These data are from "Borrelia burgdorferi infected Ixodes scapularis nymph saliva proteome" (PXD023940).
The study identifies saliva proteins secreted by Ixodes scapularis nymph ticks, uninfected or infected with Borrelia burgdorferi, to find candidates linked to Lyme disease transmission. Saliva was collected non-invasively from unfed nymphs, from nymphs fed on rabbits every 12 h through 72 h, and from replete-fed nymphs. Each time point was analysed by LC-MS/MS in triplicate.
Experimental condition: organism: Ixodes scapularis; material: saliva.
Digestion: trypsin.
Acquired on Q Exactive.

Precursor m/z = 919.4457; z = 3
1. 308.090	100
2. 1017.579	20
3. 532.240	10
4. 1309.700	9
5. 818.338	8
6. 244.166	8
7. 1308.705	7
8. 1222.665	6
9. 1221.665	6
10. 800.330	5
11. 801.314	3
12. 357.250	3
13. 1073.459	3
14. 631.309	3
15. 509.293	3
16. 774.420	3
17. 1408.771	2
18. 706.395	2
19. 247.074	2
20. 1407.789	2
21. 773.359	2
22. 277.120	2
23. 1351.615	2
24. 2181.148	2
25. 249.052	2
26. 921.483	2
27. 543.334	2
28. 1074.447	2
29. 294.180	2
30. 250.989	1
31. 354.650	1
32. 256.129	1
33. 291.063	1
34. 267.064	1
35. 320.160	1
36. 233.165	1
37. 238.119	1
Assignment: MDATANDVPSAFEVSGFPTLYWLPK (99%)
Mods: none
Formula: C128H186N28O38S
Calculated mass: 2755.3204 Da
Precursor mass error: -1.8 ppm
Bonds covered: 11 of 24
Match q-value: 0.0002
Neutral mass: 2755.315 Da
Residues the ladder does not order: M1-D2, A3-V8, S10-A11, F12-V14, G16-F17, P18-L20, P24-K25
Peaks accounted for:
- y2, 244.166
- y3, 357.250
- y4, 543.334
- y5, 706.395
- y8, 1017.579
- y8^2, 509.293
- y10, 1221.665
- y11, 1308.705
- y16^2, 921.483
- b2, 247.074
- b8, 818.338
- b11, 1073.459
- b8-H2O, 800.330
- b8-NH3, 801.314
- PSA-H2O internal, 238.119
- PSA internal, 256.129
- PSAFE internal, 532.240
- PSAFEV internal, 631.309
- PTLYWL internal, 774.420
- y10 13C, 1222.665
- y11 13C, 1309.700